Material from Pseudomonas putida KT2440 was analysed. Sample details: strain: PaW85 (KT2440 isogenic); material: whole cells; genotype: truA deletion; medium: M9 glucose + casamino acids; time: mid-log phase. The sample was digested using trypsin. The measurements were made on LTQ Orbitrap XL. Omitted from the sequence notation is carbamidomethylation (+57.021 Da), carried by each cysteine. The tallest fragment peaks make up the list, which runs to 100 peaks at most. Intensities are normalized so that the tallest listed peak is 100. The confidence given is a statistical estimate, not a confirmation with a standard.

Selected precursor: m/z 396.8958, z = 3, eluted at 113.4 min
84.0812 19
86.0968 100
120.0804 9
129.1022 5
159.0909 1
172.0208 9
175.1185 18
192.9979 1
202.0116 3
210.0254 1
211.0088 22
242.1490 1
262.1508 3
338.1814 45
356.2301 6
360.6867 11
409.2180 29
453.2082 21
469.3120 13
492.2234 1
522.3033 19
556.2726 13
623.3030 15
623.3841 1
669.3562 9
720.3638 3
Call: KVQLPGIDYR, 0.50 / KVQLPGLDYR, 0.50
Fragment annotation for the leading candidate:
* 175.1185 = y1
* 338.1814 = y2
* 453.2082 = y3
* 720.3638 = y6
* 360.6867 = y6^2+
* 356.2301 = b3
* 469.3120 = b4
* 623.3841 = b6
* 242.1490 = int. QL
* 84.0812 = immonium K-17
* 86.0968 = immonium L/I
Further peaks fit a co-eluting peptide: KDGPSALIFSR, charge 3, m/z 397.56; its peaks: y2 262.1508, y3 409.2180, y4 522.3033, b6 556.2726, b7 669.3562